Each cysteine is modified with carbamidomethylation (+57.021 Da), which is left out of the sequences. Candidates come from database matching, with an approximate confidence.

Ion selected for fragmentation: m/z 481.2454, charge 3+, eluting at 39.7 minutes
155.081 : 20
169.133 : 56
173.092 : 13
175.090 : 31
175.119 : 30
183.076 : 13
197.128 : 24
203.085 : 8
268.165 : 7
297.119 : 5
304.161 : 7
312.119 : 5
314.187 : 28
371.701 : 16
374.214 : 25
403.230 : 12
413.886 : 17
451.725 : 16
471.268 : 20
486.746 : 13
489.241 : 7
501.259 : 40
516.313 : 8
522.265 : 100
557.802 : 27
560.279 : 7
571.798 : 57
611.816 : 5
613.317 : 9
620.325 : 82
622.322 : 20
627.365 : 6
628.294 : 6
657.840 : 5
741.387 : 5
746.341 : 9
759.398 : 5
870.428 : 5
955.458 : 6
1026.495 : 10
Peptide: AMPVATEDRPAQR (confidence 99%)
Bonds covered: 9 of 12
From protein: Uncharacterized protein (SPO0300, Q5LX80)
Location: 127-139
Residues whose order the peaks leave open: A1-M2, T6-E7, A11-Q12
Ion assignments:
- 155.081: int(AT-H2O)
- 169.133: int(PV-CO)
- 173.092: int(AT)
- 175.090: a2
- 175.119: y1
- 197.128: int(PV)
- 203.085: b2
- 268.165: int(PVA)
- 314.187: y5++
- 371.701: y6++
- 374.214: y3
- 413.886: y11+++
- 471.268: y4
- 486.746: y8++
- 522.265: y9++
- 571.798: y10++
- 611.816: y11-NH3++
- 620.325: y11++
- 627.365: y5
- 955.458: y8-NH3
- 1026.495: y9-NH3

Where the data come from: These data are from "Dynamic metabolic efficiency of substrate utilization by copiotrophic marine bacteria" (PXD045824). The study covers Alteromonas macleodii and Ruegeria pomeroyi DSS-3. Recorded for this sample: strain: DSS-3; material: cells; medium: glucose + acetate. Proteins were cut into peptides with trypsin. The instrument was Orbitrap Fusion.